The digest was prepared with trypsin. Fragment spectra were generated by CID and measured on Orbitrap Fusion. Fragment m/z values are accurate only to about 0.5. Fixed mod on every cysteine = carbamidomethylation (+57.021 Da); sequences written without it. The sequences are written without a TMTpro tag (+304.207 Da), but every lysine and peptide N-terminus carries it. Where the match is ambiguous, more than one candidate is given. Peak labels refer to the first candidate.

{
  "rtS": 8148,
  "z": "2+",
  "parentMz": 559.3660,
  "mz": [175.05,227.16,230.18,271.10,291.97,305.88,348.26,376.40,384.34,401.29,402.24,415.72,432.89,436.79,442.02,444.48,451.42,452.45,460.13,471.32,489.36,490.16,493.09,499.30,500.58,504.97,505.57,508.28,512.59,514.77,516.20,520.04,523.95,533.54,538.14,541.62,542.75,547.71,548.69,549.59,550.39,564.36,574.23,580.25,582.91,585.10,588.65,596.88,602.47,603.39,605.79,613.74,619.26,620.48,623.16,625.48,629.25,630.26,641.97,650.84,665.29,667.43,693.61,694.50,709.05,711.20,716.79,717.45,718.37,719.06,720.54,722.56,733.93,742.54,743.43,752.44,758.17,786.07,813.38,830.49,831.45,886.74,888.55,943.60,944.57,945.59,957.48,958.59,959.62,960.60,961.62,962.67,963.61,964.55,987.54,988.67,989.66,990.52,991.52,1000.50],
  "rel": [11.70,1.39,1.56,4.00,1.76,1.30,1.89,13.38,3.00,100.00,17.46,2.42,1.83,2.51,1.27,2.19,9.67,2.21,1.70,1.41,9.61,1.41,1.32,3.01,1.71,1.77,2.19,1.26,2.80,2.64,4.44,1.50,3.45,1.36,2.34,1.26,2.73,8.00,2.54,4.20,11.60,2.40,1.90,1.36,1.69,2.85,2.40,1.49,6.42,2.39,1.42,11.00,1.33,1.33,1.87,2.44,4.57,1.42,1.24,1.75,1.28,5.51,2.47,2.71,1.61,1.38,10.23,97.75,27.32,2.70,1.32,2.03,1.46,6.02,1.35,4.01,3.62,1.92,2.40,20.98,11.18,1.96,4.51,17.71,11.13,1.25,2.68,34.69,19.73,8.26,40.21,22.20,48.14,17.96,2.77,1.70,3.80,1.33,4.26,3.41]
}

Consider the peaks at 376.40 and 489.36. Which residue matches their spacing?
The separation is 112.96, consistent with leucine or isoleucine (L/I) at residue mass 113.08.

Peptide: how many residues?
Number of residues: 7.

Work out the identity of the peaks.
[(175.05, "y1 +R"), (401.29, "y3 +II"), (742.54, "y6 +LLD"), (376.40, "b1 +A"), (489.36, "b2 +L"), (602.47, "b3 +L"), (717.45, "b4 +D"), (830.49, "b5 +I"), (943.60, "b6 +I"), (271.10, "y2-NH3"), (384.34, "y3-NH3"), (499.30, "y4-NH3"), (550.39, "precursor-H2O++"), (402.24, "y3 isotope"), (490.16, "b2 isotope"), (603.39, "b3 isotope"), (718.37, "b4 isotope"), (743.43, "y6 isotope"), (831.45, "b5 isotope"), (944.57, "b6 isotope")]

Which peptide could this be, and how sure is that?
ALLDIIR
Probability correct: 90%
Alternative assignments: ALLDLIR 5%
The sequence fits with Ile and with Leu.

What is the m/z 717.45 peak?
At m/z 717.45 the ion is b4, which denotes the first 4 residues (ALLD), charge 1+.

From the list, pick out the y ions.
y1, y3 and y6.

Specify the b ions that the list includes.
b1, b2, b3, b4, b5 and b6.